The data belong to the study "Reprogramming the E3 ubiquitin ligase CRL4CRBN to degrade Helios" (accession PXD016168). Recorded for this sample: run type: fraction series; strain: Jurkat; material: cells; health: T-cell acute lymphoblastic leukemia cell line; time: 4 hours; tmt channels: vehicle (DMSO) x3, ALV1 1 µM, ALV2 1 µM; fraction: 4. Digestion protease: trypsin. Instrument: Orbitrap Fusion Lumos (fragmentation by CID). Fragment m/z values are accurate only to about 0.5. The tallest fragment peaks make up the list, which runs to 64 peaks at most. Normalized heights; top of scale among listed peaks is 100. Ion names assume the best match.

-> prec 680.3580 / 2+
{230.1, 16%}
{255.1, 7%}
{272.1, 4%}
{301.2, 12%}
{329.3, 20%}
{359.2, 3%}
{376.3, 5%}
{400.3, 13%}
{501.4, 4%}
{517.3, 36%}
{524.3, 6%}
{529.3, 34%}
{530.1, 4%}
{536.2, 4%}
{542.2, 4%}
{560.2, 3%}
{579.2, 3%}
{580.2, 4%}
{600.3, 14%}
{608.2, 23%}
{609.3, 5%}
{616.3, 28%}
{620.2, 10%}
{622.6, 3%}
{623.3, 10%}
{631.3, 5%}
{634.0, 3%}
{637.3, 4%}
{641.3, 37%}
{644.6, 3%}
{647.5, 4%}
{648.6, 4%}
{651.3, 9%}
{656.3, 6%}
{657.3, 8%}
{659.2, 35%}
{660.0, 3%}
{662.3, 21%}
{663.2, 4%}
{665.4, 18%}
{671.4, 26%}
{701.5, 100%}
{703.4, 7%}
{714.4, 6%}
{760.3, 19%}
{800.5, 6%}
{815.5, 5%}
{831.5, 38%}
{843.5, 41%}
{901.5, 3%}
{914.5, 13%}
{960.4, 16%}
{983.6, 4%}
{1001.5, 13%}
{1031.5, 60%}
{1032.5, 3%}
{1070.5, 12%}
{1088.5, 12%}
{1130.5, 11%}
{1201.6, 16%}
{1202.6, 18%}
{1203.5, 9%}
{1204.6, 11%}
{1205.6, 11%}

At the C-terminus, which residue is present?
R, arginine.

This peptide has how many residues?
The peptide has 12 residues.

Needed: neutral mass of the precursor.
1358.701 Da, found by subtracting 1.00728 from the m/z and multiplying the difference by 2.

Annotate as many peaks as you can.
{"y2 +PR": 272.1, "y3 +S": 359.2, "y5 +AS": 517.3, "y7 +GE": 703.4, "y8 +G": 760.3, "y9 +A": 831.5, "y10 +E": 960.4, "y11 +A": 1031.5, "b1 +[TMT6plex]-V": 329.3, "b2 +A": 400.3, "b3 +E": 529.3, "b4 +A": 600.3, "b5 +G": 657.3, "b6 +G": 714.4, "b7 +E": 843.5, "b8 +A": 914.5, "b9 +S": 1001.5, "b10 +S": 1088.5, "y2-NH3": 255.1, "b9-H2O": 983.6, "b10-H2O": 1070.5, "a1": 301.2, "a3": 501.4, "a7": 815.5, "prec-H2O(2+)": 671.4, "y11 isotope": 1032.5}

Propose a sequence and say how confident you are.
[TMT6plex]-VAEAGGEASSPR
Estimated probability: 0.99
Other candidates: none

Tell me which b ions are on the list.
b1, b2, b3, b4, b5, b6, b7, b8, b9 and b10.

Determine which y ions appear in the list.
y2, y3, y5, y7, y8, y9, y10 and y11.

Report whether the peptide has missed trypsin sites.
It has none.